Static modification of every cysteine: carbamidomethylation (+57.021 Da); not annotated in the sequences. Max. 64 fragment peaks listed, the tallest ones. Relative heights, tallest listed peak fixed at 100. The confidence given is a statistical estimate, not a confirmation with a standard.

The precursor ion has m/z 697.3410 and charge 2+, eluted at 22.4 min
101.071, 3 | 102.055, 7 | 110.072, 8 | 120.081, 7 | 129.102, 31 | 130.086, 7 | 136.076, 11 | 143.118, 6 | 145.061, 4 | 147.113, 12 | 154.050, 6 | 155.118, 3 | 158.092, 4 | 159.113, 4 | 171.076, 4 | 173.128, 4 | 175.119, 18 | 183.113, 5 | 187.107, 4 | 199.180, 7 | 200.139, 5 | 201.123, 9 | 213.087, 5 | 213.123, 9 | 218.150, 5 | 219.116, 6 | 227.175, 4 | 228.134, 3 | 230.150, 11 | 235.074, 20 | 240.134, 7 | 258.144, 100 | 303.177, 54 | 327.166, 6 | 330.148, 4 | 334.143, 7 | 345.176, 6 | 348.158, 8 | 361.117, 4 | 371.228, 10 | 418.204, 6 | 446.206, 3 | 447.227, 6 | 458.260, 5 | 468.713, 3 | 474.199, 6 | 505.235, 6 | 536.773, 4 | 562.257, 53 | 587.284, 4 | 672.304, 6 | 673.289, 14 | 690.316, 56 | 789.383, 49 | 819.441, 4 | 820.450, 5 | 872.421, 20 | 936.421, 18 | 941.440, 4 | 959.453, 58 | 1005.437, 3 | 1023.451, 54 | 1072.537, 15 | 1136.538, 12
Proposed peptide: SGILSM(+15.99)VQGSDGAR, probability 0.99
Elemental formula: C55H96N18O22S
Calculated mass: 1392.6667 Da
Bonds covered: 11 of 13
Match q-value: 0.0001
Protein match: Beta-ketoacyl-[acyl-carrier-protein] synthase III (fabHA, C7G5K6)
Protein's organism: Roseburia intestinalis
Measured neutral mass: 1392.667 Da
Order taken from the database: S1-G2, G12-A13
Ion assignments:
101.071, 3 immonium Q | 102.055, 7 unassigned | 110.072, 8 unassigned | 120.081, 7 unassigned | 129.102, 31 unassigned | 130.086, 7 unassigned | 136.076, 11 unassigned | 143.118, 6 unassigned | 145.061, 4 b2+ | 147.113, 12 unassigned | 154.050, 6 unassigned | 155.118, 3 unassigned | 158.092, 4 y1-NH3+ | 159.113, 4 unassigned | 171.076, 4 unassigned | 173.128, 4 LS-CO internal | 175.119, 18 y1+ | 183.113, 5 LS-H2O internal | 187.107, 4 unassigned | 199.180, 7 IL-CO internal | 200.139, 5 VQ-CO internal | 201.123, 9 LS internal | 213.087, 5 unassigned | 213.123, 9 unassigned | 218.150, 5 unassigned | 219.116, 6 unassigned | 227.175, 4 IL internal | 228.134, 3 VQ internal | 230.150, 11 a3+ | 235.074, 20 SM(+15.99) internal | 240.134, 7 b3-H2O+ | 258.144, 100 b3+ | 303.177, 54 y3+ | 327.166, 6 unassigned | 330.148, 4 LSM(+15.99)-H2O internal | 334.143, 7 SM(+15.99)V internal | 345.176, 6 unassigned | 348.158, 8 LSM(+15.99) internal | 361.117, 4 unassigned | 371.228, 10 b4+ | 418.204, 6 y4+ | 446.206, 3 unassigned | 447.227, 6 LSM(+15.99)V internal | 458.260, 5 b5+ | 468.713, 3 y9++ | 474.199, 6 unassigned | 505.235, 6 y5+ | 536.773, 4 unassigned | 562.257, 53 y6+ | 587.284, 4 b6-H2O+ | 672.304, 6 y7-H2O+ | 673.289, 14 y7-NH3+ | 690.316, 56 y7+ | 789.383, 49 y8+ | 819.441, 4 unassigned | 820.450, 5 unassigned | 872.421, 20 b9-NH3+ | 936.421, 18 y9+ | 941.440, 4 unassigned | 959.453, 58 b10-NH3+ | 1005.437, 3 y10-H2O+ | 1023.451, 54 y10+ | 1072.537, 15 y11-CH4SO+ | 1136.538, 12 y11+

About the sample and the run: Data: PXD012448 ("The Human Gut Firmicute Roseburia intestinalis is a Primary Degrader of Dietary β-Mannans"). Sample species: Roseburia intestinalis L1-82. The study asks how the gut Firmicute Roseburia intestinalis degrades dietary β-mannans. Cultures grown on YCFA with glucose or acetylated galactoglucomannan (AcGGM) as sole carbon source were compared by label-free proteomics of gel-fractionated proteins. The sample: strain: L1-82; genome: PRJNA30005; medium: YCFA with 0.5% glucose; time: mid-exponential phase. enzyme=trypsin. Instrument used: Q Exactive. Fragmentation used: HCD.